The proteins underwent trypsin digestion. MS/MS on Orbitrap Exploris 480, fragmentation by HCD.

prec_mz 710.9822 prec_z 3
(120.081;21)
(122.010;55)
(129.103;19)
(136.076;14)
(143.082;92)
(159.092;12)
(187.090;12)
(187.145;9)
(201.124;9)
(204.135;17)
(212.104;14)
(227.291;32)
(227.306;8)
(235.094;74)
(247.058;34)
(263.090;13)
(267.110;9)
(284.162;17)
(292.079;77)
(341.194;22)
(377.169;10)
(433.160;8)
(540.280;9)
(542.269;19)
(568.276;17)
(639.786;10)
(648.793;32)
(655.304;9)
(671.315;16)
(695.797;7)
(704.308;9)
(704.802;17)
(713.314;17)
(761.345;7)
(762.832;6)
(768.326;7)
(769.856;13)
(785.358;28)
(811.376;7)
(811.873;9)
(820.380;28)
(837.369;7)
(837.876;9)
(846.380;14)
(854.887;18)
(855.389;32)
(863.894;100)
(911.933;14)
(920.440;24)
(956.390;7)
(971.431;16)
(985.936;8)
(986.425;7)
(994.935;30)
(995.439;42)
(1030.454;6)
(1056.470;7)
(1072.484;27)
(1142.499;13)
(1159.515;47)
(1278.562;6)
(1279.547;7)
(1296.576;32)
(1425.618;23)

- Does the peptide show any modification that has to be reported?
  Yes, this peptide carries methylthio (MMTS) blocking on C3.

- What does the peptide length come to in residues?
  Residue count: 19.

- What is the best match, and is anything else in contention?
  AAC(+45.99)ISTIEHSTWNESNHGK (99%)

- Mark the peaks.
  y2 +GK at 204.135, y3 +H at 341.194, y5 +SN at 542.269, y6 +E at 671.315, y7 +N at 785.358, y8 +W at 971.431, y9 +T at 1072.484, y10 +S at 1159.515, y11 +H at 1296.576, y11++ at 648.793, y12 +E at 1425.618, y12++ at 713.314, y13++ +I at 769.856, y14++ +T at 820.380, y15++ +S at 863.894, y16++ +I at 920.440, y17++ +C(+45.99) at 994.935, y18++ +A at 1030.454, b2 +AA at 143.082, b3 +C(+45.99) at 292.079, y1-H2O at 129.103, y7-NH3 at 768.326, y11-H2O at 1278.562, y11-NH3 at 1279.547, y11-H2O++ at 639.786, y12-H2O++ at 704.308, y12-NH3++ at 704.802, y13-NH3++ at 761.345, y14-H2O++ at 811.376, y14-NH3++ at 811.873, y15-H2O++ at 854.887, y15-NH3++ at 855.389, y16-NH3++ at 911.933, y17-H2O++ at 985.936, y17-NH3++ at 986.425, b11-H2O at 1142.499, internal IS at 201.124, internal C(+45.99)I-CO at 235.094, internal C(+45.99)I at 263.090, internal EH at 267.110, immonium W at 159.092, y17++ M+1 at 995.439

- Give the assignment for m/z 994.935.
  m/z 994.935 is due to y17++, that is, the last 17 residues (CISTIEHSTWNESNHGK), charge 2+.

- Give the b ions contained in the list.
  b2 and b3.

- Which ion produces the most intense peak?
  Peak at m/z 863.894, assigned y15++: the last 15 residues (STIEHSTWNESNHGK), charge 2+.